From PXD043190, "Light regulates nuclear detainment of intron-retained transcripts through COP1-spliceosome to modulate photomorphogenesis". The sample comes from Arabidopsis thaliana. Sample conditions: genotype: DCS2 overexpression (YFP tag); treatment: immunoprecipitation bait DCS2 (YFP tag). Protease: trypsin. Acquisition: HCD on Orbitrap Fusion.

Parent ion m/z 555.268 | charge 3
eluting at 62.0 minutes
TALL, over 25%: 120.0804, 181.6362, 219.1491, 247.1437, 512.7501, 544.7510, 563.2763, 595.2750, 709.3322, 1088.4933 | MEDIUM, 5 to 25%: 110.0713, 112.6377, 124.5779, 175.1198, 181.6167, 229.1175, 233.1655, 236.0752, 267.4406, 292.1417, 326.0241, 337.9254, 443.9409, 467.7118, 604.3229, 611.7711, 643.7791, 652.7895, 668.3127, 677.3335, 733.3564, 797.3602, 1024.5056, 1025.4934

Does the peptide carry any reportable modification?
Yes. To be listed: oxidation on M14.

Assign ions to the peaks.
y1 +R 175.1198; y6 668.3127; y7 +E 797.3602; y8++ +H 467.7118; y10 +PG 1088.4933; y10++ 544.7510; y11++ +T 595.2750; y12++ +D 652.7895; y13++ +L 709.3322; b2 +VF 247.1437; y6-CH4SO 604.3229; y10-CH4SO++ 512.7501; y11-CH4SO++ 563.2763; y12-H2O++ 643.7791; y13-CH4SO++ 677.3335; a2 219.1491; internal-LD 229.1175; internal-PGH 292.1417; immonium H 110.0713; immonium F 120.0804

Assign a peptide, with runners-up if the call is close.
VFLDTPGHEAFGAM[Oxidation]R [confident]